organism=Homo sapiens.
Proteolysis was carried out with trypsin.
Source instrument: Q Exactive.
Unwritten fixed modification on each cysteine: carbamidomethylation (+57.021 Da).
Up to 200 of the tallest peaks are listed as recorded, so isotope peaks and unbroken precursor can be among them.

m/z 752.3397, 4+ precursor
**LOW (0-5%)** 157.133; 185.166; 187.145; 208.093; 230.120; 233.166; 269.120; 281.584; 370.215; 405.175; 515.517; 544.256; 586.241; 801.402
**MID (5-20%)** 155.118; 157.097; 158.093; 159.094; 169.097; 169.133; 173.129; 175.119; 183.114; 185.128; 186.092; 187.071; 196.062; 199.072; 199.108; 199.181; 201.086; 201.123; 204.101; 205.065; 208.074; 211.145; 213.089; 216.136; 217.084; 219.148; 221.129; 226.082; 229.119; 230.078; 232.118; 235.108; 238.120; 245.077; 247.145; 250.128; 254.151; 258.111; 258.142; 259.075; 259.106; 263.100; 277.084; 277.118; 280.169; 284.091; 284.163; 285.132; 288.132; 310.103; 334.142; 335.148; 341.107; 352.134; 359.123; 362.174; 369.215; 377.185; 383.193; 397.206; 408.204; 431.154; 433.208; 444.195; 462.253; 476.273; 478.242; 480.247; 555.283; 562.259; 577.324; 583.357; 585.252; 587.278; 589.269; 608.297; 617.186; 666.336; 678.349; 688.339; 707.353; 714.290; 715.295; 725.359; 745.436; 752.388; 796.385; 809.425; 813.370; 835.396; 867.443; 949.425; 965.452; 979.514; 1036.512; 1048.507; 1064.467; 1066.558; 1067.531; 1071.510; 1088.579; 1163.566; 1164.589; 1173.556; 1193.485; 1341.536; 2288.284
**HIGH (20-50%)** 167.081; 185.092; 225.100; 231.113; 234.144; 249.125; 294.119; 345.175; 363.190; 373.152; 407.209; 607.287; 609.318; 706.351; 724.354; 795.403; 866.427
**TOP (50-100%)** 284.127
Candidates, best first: unknown
Measured neutral mass: 3005.330 Da